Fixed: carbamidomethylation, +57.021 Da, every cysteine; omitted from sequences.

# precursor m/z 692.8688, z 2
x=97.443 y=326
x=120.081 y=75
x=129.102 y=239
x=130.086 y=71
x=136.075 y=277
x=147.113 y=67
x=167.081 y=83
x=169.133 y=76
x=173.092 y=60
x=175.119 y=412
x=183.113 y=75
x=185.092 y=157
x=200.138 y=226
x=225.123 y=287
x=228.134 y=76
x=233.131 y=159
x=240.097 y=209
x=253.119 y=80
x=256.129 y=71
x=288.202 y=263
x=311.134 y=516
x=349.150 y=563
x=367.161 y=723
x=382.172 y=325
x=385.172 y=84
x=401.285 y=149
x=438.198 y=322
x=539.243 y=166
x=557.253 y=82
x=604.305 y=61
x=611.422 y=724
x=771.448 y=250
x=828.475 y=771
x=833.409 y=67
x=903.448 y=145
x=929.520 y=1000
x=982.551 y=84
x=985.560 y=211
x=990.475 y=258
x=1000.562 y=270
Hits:
1. (-17.03)-QATTATGCPLLIR (prob. 99%)
Modified residues: cyclisation to pyroglutamate on the N-terminus; Formula: C59H101N17O19S; Monoisotopic mass: 1383.7180 Da; Precursor mass error: +3.6 ppm; Matched intensity: 54%; Backbone bonds with an ion: 8 of 12; Precursor neutral mass: 1383.723 Da; Order taken from the database: Q1-T4, P9-L10
Assignments:
y1 +R	175.119
y2 +I	288.202
y3 +L	401.285
y5 +PL	611.422
y6 +C	771.448
y7 +G	828.475
y8 +T	929.520
y9 +A	1000.562
b4	385.172
b6 +AT	557.253
y9-H2O	982.551
b4-H2O	367.161
b5-H2O	438.198
b6-H2O	539.243
a3	256.129
AT internal	173.092

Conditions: The sample material stems from Mus musculus. The study asks whether activated Gαo directly binds effector proteins in the brain. Gαo complexes were immunopurified from mouse brain lysates pretreated with GDP or GTPγS, with control IgG immunoprecipitations as negative controls, in triplicate, and analysed by LC-MS/MS to find proteins enriched with active Gαo. Conditions of this sample: material: whole brain lysate immunoprecipitate; treatment: control IgG IP; extract: gel plug in-gel tryptic digest. The peptides come from proteins digested with trypsin. Mass spectrometer: Q Exactive Plus. Fragmentation method: HCD.